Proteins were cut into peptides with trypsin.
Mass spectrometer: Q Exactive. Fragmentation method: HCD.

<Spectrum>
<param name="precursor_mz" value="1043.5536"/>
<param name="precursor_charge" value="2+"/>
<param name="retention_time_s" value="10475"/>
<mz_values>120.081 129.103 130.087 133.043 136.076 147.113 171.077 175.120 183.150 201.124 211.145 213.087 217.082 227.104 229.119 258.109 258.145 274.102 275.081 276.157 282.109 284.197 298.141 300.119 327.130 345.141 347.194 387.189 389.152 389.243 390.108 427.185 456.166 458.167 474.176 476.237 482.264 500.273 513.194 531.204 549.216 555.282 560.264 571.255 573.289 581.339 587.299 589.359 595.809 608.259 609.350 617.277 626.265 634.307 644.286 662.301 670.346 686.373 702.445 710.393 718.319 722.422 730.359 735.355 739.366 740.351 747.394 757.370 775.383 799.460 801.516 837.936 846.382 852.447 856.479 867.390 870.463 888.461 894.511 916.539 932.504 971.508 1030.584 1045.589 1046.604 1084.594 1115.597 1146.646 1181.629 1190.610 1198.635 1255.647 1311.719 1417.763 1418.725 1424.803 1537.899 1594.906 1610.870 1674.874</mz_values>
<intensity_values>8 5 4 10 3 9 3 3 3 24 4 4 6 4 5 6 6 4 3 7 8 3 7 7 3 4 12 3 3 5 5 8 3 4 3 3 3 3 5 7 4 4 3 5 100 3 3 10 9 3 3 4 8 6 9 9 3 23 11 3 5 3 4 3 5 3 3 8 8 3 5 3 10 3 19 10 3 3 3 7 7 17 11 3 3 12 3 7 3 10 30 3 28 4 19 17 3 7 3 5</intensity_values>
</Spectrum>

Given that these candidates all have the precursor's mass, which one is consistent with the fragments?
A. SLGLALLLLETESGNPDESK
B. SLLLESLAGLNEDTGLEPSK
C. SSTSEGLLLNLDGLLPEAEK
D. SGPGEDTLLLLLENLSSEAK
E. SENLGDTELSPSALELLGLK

Best fit: C
Matched b and y ions: 3 for A, 2 for B, 21 for C, 3 for D and 2 for E.

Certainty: 0.99
Assignments:
147.113: y1
276.157: y2
347.194: y3
476.237: y4
573.289: y5
686.373: y6
799.460: y7
856.479: y8
971.508: y9
1084.594: y10
1198.635: y11
1311.719: y12
1424.803: y13
1537.899: y14
1594.906: y15
549.216: b6
662.301: b7
775.383: b8
888.461: b9
1115.597: b11
1610.870: b16
129.103: y1-H2O
130.087: y1-NH3
258.145: y2-H2O
555.282: y5-H2O
258.109: b3-H2O
345.141: b4-H2O
531.204: b6-H2O
644.286: b7-H2O
757.370: b8-H2O
870.463: b9-H2O
634.307: a7
747.394: a8
183.150: internal LP-CO
201.124: internal LD-CO
211.145: internal LP
217.082: internal SE
227.104: internal PE
229.119: internal LD
274.102: internal SEG
284.197: internal GLL
298.141: internal PEA
387.189: internal SEGL
427.185: internal PEAE